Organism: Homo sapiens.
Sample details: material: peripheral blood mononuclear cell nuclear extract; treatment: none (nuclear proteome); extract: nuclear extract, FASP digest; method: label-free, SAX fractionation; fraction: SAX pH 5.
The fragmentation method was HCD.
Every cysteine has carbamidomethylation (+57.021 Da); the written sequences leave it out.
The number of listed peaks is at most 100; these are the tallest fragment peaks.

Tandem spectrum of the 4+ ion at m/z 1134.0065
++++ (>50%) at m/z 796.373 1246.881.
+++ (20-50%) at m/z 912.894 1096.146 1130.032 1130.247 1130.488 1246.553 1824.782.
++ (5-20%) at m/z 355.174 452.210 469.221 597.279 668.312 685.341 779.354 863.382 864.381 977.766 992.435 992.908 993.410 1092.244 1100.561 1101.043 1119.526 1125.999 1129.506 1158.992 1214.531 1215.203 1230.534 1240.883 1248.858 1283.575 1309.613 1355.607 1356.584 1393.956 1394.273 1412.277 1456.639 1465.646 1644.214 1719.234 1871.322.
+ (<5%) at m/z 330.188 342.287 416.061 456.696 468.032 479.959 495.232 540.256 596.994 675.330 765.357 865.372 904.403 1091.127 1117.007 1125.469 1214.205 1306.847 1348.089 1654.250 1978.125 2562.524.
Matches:
1. APWGQQQPPEQPPYPHHQGGPPHCPPWNNSHEGMWGEQR [0.90]
Elemental formula: C201H274N62O57S2 | Calculated mass: 4531.9889 Da | Mass error: +1.8 ppm | Share of listed intensity explained: 54% | From protein: Calcium homeostasis endoplasmic reticulum protein (CHERP, Q8IWX8) | Neutral mass: 4531.997 Da | Residues the ladder does not order: A1-W3, G4-Q5, P9-E10, P12-H16, H17-H23, P26-S30, G33-M34, W35-R39
Annotation:
675.33,y5+
863.38,y7+
992.44,y8+
1129.51,y9+
864.38,y14++
1824.78,y15+
912.89,y15++
992.91,y16++
1348.09,y23++
1096.15,y28+++
1214.21,y31+++
1246.55,y32+++
355.17,b3+
540.26,b5+
668.31,b6+
796.37,b7+
1119.53,b10+
1456.64,y25-NH3++
779.35,b7-NH3+
1230.53,b11-NH3+
469.22,internal PWGQ
495.23,internal PYPH
597.28,internal PWGQQ
993.41,y16++ isotope
1214.53,y31+++ isotope
1246.88,y32+++ isotope